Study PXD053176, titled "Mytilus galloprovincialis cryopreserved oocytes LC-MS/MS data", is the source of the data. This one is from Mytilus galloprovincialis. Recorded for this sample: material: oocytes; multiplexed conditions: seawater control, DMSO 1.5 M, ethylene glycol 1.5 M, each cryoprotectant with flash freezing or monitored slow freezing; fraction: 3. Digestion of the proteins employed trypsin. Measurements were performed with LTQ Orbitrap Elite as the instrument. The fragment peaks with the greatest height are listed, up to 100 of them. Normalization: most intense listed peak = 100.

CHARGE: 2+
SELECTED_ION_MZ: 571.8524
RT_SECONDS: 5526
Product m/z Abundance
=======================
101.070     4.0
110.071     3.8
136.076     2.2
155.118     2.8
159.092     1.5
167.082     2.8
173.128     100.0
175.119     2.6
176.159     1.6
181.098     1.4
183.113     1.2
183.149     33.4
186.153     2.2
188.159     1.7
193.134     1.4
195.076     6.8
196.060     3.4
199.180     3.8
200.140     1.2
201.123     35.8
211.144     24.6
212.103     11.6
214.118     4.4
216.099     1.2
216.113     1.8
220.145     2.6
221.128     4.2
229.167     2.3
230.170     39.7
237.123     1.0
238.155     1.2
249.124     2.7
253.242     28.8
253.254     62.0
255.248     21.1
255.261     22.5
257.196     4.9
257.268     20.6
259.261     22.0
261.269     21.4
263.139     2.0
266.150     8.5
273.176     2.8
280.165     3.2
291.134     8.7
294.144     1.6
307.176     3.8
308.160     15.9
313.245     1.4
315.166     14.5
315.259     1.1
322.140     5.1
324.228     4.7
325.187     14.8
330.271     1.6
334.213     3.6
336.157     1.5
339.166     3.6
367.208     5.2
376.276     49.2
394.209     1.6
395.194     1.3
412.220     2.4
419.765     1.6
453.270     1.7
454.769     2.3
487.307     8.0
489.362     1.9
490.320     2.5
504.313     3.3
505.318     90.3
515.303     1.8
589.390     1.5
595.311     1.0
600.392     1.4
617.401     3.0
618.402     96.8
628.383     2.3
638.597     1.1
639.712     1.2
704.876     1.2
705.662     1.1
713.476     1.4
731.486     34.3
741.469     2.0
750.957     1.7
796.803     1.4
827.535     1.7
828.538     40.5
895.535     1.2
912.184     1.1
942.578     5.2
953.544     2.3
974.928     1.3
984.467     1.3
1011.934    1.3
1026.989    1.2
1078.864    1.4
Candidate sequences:
1. TVNPLIEK(tmt) [99%]
Formula: C49[13C]4H92N11[15N]O15
Theoretical neutral mass: 1141.6910 Da
Share of listed intensity explained: 62%
Cleavages seen: 6 of 7
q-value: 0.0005
Protein: 60S ribosomal protein L7a (MGAL_10B087486, A0A8B6FKT0)
Organism: Mytilus galloprovincialis
Residues the ladder does not order: T1-V2
Annotation:
173.128	a2+
183.113	b2-H2O+
183.149	internal PL-CO
201.123	b2+
211.144	internal PL
212.103	internal NP
214.118	internal VN
230.170	whole tag
315.166	b3+
324.228	internal PLI
325.187	internal NPL
376.276	y1+
394.209	b4-H2O+
395.194	b4-NH3+
412.220	b4+
453.270	internal PLIE
487.307	y2-H2O+
505.318	y2+
600.392	y3-H2O+
618.402	y3+
713.476	y4-H2O+
731.486	y4+
828.538	y5+
942.578	y6+